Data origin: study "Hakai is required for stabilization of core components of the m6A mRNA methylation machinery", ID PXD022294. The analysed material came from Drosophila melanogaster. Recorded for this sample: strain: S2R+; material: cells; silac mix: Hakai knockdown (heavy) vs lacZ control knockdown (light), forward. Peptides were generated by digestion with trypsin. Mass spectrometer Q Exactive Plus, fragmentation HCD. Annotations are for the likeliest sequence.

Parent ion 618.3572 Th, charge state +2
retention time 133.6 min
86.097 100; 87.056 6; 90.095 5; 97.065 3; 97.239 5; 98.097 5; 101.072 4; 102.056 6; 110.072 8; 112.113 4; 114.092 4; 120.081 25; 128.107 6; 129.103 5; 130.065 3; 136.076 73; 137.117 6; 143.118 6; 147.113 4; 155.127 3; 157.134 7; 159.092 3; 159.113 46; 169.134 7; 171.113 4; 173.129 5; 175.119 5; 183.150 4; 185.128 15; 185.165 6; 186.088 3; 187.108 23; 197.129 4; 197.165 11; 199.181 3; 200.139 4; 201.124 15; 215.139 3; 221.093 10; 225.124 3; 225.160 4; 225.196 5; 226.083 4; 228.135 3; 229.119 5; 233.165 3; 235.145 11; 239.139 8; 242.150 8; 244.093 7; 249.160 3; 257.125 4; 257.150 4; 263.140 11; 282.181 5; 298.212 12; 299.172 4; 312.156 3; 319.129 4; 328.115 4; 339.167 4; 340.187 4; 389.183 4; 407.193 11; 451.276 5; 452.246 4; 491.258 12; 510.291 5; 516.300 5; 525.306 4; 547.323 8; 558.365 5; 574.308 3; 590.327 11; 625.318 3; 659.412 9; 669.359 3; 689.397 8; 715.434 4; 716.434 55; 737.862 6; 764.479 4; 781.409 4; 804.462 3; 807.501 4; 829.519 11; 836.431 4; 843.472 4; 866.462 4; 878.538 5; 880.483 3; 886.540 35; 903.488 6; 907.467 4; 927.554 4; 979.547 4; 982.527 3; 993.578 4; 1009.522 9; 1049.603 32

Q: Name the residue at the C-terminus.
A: Arginine, R.

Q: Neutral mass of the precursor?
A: 1234.700 Da, where the mass equals 2 times (m/z − 1.00728).

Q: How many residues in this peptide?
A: Number of residues: 11.

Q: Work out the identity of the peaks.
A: imm. L/I 86.10; imm. F 120.08; imm. Y 136.08; internal GI-CO 143.12; a2 159.11; internal GI 171.11; y1 185.13; b2 187.11; internal YG 221.09; internal GIG 228.14; internal VY-CO 235.15; internal VY 263.14; y2 298.21; b4-H2O 389.18; b4 407.19; y9-H2O²⁺ 516.30; y9²⁺ 525.31; y4 558.37; y5 659.41; y6 716.43; y7 829.52; y8 886.54; y9 1049.60

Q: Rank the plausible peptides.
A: {"SVYGIGTFLLR(+10.01)": "99%"}

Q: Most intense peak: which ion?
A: m/z 86.097 is imm. L/I: the immonium ion of leucine or isoleucine.

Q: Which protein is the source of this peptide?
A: Signal transducer and transcription activator (Stat92E, Q24151), residues 615 to 625; the same sequence is also encoded elsewhere (other genes: 1).

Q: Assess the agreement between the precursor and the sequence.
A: With a calculated m/z of 618.3547, the error comes to +4.0 ppm.

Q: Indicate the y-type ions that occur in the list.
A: y1, y2, y4, y5, y6, y7, y8 and y9.